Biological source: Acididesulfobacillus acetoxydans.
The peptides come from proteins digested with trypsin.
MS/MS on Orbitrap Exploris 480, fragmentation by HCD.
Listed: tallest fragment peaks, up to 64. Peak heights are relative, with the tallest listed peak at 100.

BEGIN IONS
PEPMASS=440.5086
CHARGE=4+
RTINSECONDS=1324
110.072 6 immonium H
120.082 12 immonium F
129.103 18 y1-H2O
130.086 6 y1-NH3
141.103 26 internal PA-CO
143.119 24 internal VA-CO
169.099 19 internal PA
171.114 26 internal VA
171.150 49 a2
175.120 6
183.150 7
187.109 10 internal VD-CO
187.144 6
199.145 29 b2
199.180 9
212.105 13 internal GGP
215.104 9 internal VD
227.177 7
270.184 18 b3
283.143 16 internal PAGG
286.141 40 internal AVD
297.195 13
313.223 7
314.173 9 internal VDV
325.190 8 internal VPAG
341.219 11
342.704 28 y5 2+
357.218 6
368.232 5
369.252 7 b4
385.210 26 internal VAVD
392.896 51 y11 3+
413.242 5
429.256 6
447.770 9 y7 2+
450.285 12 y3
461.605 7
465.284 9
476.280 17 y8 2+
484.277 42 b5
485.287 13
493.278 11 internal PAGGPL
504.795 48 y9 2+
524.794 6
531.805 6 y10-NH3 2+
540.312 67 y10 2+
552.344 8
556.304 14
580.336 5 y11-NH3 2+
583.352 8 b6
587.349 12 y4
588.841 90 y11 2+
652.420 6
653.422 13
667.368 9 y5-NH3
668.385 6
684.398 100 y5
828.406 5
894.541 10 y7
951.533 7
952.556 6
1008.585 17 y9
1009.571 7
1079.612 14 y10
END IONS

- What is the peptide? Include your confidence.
  * VVAVDVPAGGPLPHFRK | firm

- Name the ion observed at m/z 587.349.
  m/z 587.349 = y4; the last 4 residues (HFRK), charge 1+.